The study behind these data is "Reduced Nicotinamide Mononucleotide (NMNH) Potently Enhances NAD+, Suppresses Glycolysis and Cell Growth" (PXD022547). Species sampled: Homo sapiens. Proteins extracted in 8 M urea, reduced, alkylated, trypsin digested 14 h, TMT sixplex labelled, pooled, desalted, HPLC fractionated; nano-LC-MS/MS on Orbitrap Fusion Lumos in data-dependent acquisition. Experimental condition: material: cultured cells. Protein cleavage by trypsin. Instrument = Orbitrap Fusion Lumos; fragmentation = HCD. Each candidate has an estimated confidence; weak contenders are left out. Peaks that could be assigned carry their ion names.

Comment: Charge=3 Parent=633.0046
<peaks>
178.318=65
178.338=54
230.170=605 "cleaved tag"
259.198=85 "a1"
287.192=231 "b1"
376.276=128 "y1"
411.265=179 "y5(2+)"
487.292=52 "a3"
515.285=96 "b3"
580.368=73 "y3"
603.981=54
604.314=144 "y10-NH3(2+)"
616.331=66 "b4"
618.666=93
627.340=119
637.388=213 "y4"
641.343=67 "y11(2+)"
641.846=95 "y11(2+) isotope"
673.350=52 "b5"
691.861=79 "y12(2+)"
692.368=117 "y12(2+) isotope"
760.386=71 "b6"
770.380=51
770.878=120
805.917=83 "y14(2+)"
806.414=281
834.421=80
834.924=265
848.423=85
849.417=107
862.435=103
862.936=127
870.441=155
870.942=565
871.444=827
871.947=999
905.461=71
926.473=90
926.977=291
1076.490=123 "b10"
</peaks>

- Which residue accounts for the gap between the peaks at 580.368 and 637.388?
  gap=57.020; residue=glycine (G); residue mass=57.021

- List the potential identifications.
  [+229.1629]-GPMTGSSGGDR[+28.0313]GGFK[+229.1629], probability 90%

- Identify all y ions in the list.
  y1, y3, y4, y5, y11, y12 and y14.